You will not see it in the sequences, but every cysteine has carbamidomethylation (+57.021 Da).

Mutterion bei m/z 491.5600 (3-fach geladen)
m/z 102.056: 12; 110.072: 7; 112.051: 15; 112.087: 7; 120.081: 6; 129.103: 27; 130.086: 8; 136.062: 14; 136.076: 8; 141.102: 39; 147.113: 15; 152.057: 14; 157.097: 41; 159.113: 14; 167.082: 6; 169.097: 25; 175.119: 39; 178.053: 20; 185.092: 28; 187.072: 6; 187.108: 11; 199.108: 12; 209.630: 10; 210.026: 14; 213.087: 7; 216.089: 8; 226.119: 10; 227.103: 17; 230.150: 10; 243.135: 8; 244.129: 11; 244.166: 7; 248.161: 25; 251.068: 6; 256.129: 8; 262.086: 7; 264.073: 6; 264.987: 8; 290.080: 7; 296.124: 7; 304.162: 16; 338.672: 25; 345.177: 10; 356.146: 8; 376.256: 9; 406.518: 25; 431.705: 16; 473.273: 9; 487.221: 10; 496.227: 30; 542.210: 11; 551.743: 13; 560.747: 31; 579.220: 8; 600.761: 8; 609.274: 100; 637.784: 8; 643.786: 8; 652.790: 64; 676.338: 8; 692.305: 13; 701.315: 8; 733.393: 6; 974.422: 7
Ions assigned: 102.056 immonium E; 112.087 immonium R-NH3; 141.102 a2; 157.097 internal PS-CO; 167.082 internal PS-H2O; 169.097 b2; 175.119 y1; 185.092 internal PS; 187.072 internal AD; 199.108 internal PE-CO; 209.630 y3 2+; 227.103 internal PE; 256.129 b3; 338.672 y5 2+; 356.146 internal PEE; 406.518 y10 3+; 431.705 y7 2+; 487.221 y8-H2O 2+; 496.227 y8 2+; 542.210 internal PEEAD; 551.743 y9-H2O 2+; 560.747 y9 2+; 600.761 y10-NH3 2+; 609.274 y10 2+; 643.786 y11-H2O 2+; 652.790 y11 2+; 676.338 y5; 692.305 y12-H2O 2+; 701.315 y12 2+; 974.422 y8-NH3
Potential peptides:
1. APSPEEADEESRR | firm
Mods: none | Molecular formula: C58H93N19O26 | Explained intensity: 64% | Bond coverage: 9 of 12 | Measured neutral mass: 1471.658 Da

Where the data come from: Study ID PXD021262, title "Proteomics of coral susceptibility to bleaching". For digestion, trypsin was used. MS2 spectra: HCD, acquired on Q Exactive.